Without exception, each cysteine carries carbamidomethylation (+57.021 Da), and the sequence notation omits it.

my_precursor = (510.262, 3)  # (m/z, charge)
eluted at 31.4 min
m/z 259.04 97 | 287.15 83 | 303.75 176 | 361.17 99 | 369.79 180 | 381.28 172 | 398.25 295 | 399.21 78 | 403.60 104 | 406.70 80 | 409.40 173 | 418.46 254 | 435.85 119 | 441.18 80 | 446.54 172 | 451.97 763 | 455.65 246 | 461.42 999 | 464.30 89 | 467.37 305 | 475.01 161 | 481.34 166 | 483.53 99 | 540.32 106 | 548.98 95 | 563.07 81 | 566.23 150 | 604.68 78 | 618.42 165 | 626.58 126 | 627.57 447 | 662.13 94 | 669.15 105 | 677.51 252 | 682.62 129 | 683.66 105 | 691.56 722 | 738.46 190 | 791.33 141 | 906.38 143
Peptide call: RLKPQDERTQEE
Confidence in the match: 0.99
Other contenders: -
Modified residues: none
Molecular formula: C62H105N21O24
Theoretical neutral mass: 1527.7641 Da
Matched intensity: 48%
Protein: 26S proteasome regulatory subunit 4 homolog (mts2, P36612)
Order not fixed by the main ion series: R1-K3, P4-Q5, R8-T9
Fragment annotation: 259.04 is y2-H2O, 369.79 is b6²⁺, 381.28 is b3-NH3, 398.25 is b3, 399.21 is b3+i, 418.46 is b10³⁺, 461.42 is b11³⁺, 467.37 is a4, 563.07 is b9²⁺, 566.23 is y9²⁺, 662.13 is y5, 691.56 is b11²⁺, 738.46 is b6, 791.33 is y6, 906.38 is y7

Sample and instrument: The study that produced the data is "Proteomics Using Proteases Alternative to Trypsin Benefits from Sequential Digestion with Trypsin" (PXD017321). Derived from Schizosaccharomyces pombe OY26. The sample: strain: oy26; material: whole cell lysate; extract: in-gel digest with GluC. The proteins were cleaved with Glu-C. Which instrument and fragmentation? LTQ Orbitrap Elite and CID. MS2 resolution: low (0.5 m/z tolerance).